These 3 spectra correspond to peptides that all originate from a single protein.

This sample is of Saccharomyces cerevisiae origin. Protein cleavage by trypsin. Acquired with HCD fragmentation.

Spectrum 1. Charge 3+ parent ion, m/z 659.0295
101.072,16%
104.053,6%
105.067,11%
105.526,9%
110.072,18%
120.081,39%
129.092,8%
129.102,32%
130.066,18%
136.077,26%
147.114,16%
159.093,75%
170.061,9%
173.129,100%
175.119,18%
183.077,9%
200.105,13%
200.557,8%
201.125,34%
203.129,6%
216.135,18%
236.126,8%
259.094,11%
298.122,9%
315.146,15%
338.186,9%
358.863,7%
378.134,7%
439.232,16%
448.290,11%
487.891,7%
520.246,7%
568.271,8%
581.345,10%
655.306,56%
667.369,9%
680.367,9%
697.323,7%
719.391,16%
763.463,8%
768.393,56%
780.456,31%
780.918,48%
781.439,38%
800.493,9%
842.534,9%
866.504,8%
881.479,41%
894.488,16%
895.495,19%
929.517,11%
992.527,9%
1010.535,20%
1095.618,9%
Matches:
1. SISKPPGIWQLLSETYR	confident
Peak labels: {"101.072": "imm. Q", "136.077": "imm. Y", "159.093": "imm. W", "173.129": "a2+", "175.119": "y1+", "201.125": "b2+", "216.135": "int. SK", "315.146": "int. WQ", "338.186": "y2+", "439.232": "y3+", "568.271": "y4+", "655.306": "y5+", "667.369": "b7+", "768.393": "y6+", "780.456": "b8+", "881.479": "y7+"}

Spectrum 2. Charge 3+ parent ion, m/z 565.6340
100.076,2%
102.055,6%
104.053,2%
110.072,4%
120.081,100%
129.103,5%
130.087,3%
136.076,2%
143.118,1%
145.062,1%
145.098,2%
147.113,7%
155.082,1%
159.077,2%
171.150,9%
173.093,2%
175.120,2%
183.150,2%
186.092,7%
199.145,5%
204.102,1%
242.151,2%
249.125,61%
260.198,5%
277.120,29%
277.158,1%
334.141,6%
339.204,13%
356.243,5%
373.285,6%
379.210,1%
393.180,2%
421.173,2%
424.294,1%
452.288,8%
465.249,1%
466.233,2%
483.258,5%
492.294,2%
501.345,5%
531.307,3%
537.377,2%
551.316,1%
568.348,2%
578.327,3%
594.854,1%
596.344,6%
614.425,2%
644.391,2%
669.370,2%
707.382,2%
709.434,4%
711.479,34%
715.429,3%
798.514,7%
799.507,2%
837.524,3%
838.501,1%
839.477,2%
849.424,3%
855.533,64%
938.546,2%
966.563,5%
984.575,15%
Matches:
1. RFQVLAMGGNELGFR	confident
Peak labels: {"102.055": "imm. E", "104.053": "imm. M", "120.081": "imm. F", "175.120": "y1+", "379.210": "y3+", "492.294": "y4+", "531.307": "b4+", "644.391": "b5+", "715.429": "b6+", "849.424": "y8+"}
Probable co-eluting peptide: FEGSPLQILK, charge 2, m/z 566.33; its peaks: y1+ 147.113, y2+ 260.198, b2+ 277.120, b3+ 334.141, y3+ 373.285, b4+ 421.173, y4+ 501.345, y5+ 614.425, y6+ 711.479, y7+ 798.514, y8+ 855.533, y9+ 984.575

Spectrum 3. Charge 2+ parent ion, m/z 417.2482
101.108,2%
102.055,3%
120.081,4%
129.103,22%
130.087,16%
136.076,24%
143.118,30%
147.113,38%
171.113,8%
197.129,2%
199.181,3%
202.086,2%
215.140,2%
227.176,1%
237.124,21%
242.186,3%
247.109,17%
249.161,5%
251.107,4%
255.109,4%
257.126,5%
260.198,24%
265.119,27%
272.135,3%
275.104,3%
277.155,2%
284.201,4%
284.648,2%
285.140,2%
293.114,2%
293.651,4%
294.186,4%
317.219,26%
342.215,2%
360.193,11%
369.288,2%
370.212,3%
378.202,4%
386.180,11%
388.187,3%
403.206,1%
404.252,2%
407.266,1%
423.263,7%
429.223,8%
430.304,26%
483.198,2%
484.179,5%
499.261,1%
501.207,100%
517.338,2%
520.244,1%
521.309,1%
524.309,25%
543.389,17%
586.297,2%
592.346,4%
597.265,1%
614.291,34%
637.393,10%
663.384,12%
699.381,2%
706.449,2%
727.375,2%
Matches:
1. GLAANLFK	confident
Peak labels: {"101.108": "imm. K", "120.081": "imm. F", "129.103": "y1-H2O+", "130.087": "y1-NH3+", "143.118": "a2+", "147.113": "y1+", "171.113": "b2+", "277.155": "y2-NH3+", "294.186": "y2+", "407.266": "y3+", "521.309": "y4+", "592.346": "y5+", "663.384": "y6+"}

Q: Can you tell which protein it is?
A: Uncharacterized mitochondrial carrier YPR011C (YPR011C, Q12251).

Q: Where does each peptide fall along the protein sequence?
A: SISKPPGIWQLLSETYR (167-183), RFQVLAMGGNELGFR (260-274), GLAANLFK (297-304).

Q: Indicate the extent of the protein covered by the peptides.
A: Out of 326 residues, 40; that is 12%.